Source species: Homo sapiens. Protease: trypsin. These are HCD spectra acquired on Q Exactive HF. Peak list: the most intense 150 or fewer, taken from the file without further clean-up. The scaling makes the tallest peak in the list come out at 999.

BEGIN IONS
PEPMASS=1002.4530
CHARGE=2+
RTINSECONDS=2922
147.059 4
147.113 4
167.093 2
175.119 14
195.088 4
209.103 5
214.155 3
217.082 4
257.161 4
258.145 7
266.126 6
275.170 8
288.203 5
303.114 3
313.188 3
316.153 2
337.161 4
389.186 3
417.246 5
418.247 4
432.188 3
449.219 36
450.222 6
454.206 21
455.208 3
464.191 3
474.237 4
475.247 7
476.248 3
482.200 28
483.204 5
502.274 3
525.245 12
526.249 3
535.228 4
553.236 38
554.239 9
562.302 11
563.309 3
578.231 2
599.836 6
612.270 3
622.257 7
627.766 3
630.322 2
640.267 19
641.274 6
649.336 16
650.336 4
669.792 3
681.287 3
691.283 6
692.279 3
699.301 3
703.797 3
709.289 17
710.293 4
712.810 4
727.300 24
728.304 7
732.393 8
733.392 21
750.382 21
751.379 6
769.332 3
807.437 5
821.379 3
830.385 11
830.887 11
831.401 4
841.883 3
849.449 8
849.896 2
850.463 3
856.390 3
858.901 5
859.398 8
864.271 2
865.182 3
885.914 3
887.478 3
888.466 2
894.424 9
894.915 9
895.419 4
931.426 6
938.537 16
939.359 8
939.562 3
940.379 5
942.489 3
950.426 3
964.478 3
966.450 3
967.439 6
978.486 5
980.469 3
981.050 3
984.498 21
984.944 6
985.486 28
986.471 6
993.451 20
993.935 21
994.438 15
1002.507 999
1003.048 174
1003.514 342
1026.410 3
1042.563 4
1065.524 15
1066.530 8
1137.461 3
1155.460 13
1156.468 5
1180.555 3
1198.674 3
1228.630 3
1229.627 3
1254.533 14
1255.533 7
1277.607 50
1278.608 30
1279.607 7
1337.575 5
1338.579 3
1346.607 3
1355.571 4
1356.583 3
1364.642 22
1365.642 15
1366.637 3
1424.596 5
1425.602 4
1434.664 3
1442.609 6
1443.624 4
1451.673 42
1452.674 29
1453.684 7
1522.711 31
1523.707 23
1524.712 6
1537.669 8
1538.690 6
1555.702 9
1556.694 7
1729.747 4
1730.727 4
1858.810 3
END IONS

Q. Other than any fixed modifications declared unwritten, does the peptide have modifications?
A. Yes. To be listed: propionamide on C17.

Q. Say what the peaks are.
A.
* 147.113 = y1 +K
* 275.170 = y2 +Q
* 449.219 = y3 +C(pam)
* 562.302 = y4 +L
* 649.336 = y5 +S
* 750.382 = y6 +T
* 849.449 = y7 +V
* 978.486 = y8 +E
* 1065.524 = y9 +S
* 1180.555 = y10 +D
* 1277.607 = y11 +P
* 1364.642 = y12 +S
* 1451.673 = y13 +S
* 1522.711 = y14 +A
* 830.385 = y15++ +H
* 858.901 = y16++ +G
* 894.424 = y17++ +A
* 217.082 = b2 +SE
* 482.200 = b5 +AGH
* 553.236 = b6 +A
* 640.267 = b7 +S
* 727.300 = b8 +S
* 1026.410 = b11 +PDS
* 1155.460 = b12 +E
* 578.231 = b12++
* 1254.533 = b13 +V
* 627.766 = b13++
* 1355.571 = b14 +T
* 1442.609 = b15 +S
* 1555.702 = b16 +L
* 1729.747 = b17 +C(pam)
* 257.161 = y2-H2O
* 258.145 = y2-NH3
* 432.188 = y3-NH3
* 1434.664 = y13-NH3
* 821.379 = y15-H2O++
* 849.896 = y16-H2O++
* 885.914 = y17-NH3++
* 950.426 = y18-NH3++
* 464.191 = b5-H2O
* 535.228 = b6-H2O
* 622.257 = b7-H2O
* 709.289 = b8-H2O
* 1137.461 = b12-H2O
* 1337.575 = b14-H2O
* 1424.596 = b15-H2O
* 712.810 = b15-H2O++
* 1537.669 = b16-H2O
* 769.332 = b16-H2O++
* 454.206 = a5
* 525.245 = a6
* 612.270 = a7
* 993.451 = prec-H2O++
* 993.935 = prec-NH3++
* 167.093 = int. GH-CO
* 195.088 = int. GH
* 209.103 = int. HA
* 266.126 = int. AGH
* 303.114 = int. C(pam)Q
* 316.153 = int. SEV
* 337.161 = int. AGHA
* 450.222 = y3 M+1
* 455.208 = a5 M+1
* 483.204 = b5 M+1
* 526.249 = a6 M+1
* 554.239 = b6 M+1
* 563.309 = y4 M+1
* 641.274 = b7 M+1
* 650.336 = y5 M+1
* 710.293 = b8-H2O M+1
* 728.304 = b8 M+1
* 751.379 = y6 M+1
* 830.887 = y15++ M+1
* 859.398 = y16++ M+1
* 994.438 = prec-NH3++ M+1
* 1066.530 = y9 M+1
* 1156.468 = b12 M+1
* 1255.533 = b13 M+1
* 1278.608 = y11 M+1
* 1279.607 = y11 M+2
* 1338.579 = b14-H2O M+1
* 1356.583 = b14 M+1
* 1365.642 = y12 M+1
* 1366.637 = y12 M+2
* 1425.602 = b15-H2O M+1
* 1443.624 = b15 M+1
* 1452.674 = y13 M+1
* 1453.684 = y13 M+2
* 1523.707 = y14 M+1
* 1524.712 = y14 M+2
* 1556.694 = b16 M+1

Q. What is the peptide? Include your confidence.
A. {"SEAGHASSPDSEVTSLC(pam)QK": "90%"}

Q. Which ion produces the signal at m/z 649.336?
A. The peak at m/z 649.336 is y5: the last 5 residues (SLCQK), charge 1+.

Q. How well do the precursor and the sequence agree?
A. Theory gives m/z 1002.4524; the error is then +0.6 ppm.